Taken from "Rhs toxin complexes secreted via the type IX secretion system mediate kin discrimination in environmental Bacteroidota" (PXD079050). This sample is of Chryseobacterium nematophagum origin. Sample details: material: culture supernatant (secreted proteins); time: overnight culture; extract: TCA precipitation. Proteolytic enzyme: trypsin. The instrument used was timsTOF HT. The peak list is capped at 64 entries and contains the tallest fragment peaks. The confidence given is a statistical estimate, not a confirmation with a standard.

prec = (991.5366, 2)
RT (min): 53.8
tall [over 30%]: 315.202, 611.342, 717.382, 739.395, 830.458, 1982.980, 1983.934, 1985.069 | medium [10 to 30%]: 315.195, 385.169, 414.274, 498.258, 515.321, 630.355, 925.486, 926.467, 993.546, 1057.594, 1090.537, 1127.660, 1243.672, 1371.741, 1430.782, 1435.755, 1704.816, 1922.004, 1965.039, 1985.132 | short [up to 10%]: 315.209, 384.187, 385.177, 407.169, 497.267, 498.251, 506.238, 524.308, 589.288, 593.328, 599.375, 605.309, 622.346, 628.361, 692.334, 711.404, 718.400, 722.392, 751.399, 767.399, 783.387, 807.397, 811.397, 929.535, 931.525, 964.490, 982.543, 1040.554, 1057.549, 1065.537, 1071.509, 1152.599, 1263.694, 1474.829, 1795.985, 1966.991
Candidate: SPAQ[+0.9840]ILQWQVLSN[+0.9840]TVPAK (95%)
PTMs: deamidation on Q4 and deamidation on N13; Elemental formula: C90H144N22O28; Precursor mass error: +3.3 ppm; Share of listed intensity explained: 41%; Protein's organism: Bos taurus; Measured neutral mass: 1981.059 Da
Explained peaks:
y3	315.202
b4	385.169
y4	414.274
b5	498.258
y5	515.321
internal-PAQ[+0.9840]IL	524.308
b6-H2O	593.328
b6	611.342
y11++	622.346
y6	630.355
a7	711.404
y7	717.382
b7	739.395
y8	830.458
b8	925.486
y9	929.535
prec-H2O++	982.543
y10-NH3	1040.554
y10	1057.594
b10	1152.599
y11	1243.672
y12	1371.741